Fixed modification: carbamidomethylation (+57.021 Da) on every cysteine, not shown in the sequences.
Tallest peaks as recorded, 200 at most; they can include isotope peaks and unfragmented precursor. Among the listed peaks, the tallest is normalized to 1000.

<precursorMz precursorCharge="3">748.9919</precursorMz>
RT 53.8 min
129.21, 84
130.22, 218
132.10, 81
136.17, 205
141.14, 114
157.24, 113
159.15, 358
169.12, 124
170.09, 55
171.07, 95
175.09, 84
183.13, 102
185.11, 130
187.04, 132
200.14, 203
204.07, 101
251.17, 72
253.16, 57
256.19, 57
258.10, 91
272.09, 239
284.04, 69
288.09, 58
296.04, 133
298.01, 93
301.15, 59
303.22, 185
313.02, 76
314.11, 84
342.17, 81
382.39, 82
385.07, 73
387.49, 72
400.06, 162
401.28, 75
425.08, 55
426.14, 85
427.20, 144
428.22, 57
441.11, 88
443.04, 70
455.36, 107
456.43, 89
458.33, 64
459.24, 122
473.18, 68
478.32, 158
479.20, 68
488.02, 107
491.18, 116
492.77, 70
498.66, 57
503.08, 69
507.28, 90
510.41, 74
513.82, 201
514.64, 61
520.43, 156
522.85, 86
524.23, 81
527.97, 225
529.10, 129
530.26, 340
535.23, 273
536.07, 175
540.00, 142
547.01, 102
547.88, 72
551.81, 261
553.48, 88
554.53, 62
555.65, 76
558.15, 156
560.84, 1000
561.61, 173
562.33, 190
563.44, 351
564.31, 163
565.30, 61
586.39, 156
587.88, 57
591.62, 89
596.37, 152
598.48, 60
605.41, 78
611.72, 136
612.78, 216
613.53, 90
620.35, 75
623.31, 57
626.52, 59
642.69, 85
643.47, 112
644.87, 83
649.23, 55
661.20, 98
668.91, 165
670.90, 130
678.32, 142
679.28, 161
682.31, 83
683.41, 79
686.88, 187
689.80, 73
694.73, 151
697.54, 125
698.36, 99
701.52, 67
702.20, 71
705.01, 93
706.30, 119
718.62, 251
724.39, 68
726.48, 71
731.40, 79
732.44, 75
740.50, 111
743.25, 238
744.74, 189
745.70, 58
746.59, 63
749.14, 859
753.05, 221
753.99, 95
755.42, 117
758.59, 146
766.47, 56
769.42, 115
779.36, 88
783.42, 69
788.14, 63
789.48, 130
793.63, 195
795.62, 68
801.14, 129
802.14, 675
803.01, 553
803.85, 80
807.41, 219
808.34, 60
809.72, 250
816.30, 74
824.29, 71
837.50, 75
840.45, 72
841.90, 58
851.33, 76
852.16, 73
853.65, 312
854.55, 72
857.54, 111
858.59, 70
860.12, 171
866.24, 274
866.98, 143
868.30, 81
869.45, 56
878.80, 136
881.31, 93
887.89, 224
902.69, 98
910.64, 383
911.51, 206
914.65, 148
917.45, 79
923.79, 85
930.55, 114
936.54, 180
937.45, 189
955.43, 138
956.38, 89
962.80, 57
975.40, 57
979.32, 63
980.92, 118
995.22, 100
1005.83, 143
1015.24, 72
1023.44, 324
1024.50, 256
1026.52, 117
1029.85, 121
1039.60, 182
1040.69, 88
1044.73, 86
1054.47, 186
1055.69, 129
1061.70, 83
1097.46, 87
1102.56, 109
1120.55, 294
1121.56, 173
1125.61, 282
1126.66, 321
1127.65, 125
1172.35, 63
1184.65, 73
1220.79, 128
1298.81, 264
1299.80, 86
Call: AWLCHN[Deamidated]GDVAPSEEDYQPR
Confidence: toss-up
Alternative assignments: -
Neutral mass: 2243.954 Da
Annotation:
- 136.17: imm Y
- 159.15: imm W
- 175.09: y1
- 258.10: b2
- 272.09: y2
- 527.97: b9++
- 560.84: y9++
- 563.44: y4 or b10++
- 596.37: y10++
- 678.32: y5
- 743.25: prec-H2O+++
- 783.42: b6
- 789.48: y14++ or y6-H2O
- 807.41: y6
- 808.34: y6 13C
- 840.45: b7
- 841.90: b15++
- 936.54: y7
- 955.43: b8
- 956.38: b8 13C
- 1023.44: y8
- 1024.50: y8 13C
- 1054.47: b9
- 1120.55: y9
- 1121.56: y9 13C
- 1125.61: b10

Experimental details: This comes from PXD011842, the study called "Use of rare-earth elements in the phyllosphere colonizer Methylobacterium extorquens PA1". The sample was prepared from Methylorubrum extorquens PA1. Conditions of this sample: strain: PA1; material: bacterial cells. Protein cleavage by trypsin. Instrument: Orbitrap Fusion (fragmentation by HCD). MS2 resolution: low (0.5 m/z tolerance).